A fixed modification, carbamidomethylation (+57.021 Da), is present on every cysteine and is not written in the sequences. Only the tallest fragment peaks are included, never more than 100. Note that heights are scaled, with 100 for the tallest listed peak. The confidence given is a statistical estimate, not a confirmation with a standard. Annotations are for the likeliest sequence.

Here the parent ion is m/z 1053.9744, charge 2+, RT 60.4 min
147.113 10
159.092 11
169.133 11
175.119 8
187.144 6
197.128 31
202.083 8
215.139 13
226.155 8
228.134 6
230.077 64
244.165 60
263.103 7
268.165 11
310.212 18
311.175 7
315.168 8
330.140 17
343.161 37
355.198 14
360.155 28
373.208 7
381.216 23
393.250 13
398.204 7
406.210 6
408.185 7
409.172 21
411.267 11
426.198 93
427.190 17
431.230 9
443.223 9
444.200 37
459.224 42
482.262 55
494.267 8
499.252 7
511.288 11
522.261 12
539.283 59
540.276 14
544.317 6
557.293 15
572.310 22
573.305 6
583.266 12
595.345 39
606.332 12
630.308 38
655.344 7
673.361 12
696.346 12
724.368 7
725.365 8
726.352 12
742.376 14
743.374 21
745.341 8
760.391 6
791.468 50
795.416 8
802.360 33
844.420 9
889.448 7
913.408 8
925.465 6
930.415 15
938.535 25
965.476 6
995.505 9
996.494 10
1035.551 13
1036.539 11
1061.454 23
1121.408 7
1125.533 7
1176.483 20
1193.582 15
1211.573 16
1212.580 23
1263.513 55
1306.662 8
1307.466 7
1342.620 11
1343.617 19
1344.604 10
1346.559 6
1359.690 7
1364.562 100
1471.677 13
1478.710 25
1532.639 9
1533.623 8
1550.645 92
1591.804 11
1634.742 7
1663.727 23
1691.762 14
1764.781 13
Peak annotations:
y1: 147.113
y2: 244.165
y3: 373.208
y6: 630.308
y7: 745.341
y8: 802.360
y9: 930.415
y10: 1061.454
y11: 1176.483
y12: 1263.513
y13: 1364.562
y14: 1550.645
y15: 1663.727
y16: 1764.781
b2: 230.077
b3: 343.161
b5: 557.293
b6: 743.374
b7: 844.420
y2-H2O: 226.155
y3-H2O: 355.198
y13-H2O: 1346.559
y14-H2O: 1532.639
y14-NH3: 1533.623
b4-H2O: 426.198
b5-H2O: 539.283
b6-H2O: 725.365
b6-NH3: 726.352
a2: 202.083
a3: 315.168
NL internal: 228.134
immonium W: 159.092
Hits:
1) DNLTLWTSDMQGDGEAEPK, probability 0.90
Molecular formula: C88H135N23O35S | Monoisotopic mass: 2105.9212 Da | Error: +6.2 ppm | Bond coverage: 15 of 18 | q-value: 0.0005 | Protein match: 14-3-3 protein epsilon (PSYICH_LOCUS3145, A0A9P0CH04) | Species: Psylliodes chrysocephalus | Neutral mass: 2105.934 Da | Order not fixed by the main ion series: D1-N2, G14-A16
Probable second peptide in the scan: ITAEGYQMSEAEVINYMR, 2+, precursor 1052.99. Ions: y1 175.119, b2 215.139, y4 583.266, y5 696.346, y6 795.416, y10 1211.573, y11 1342.620

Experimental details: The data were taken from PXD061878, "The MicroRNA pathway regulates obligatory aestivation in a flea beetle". The sample derives from Psylliodes chrysocephalus. Recorded for this sample: material: whole body, adult females (pool of 4). The peptides result from digestion with trypsin. Tandem mass spectra were obtained on Q Exactive by means of HCD fragmentation.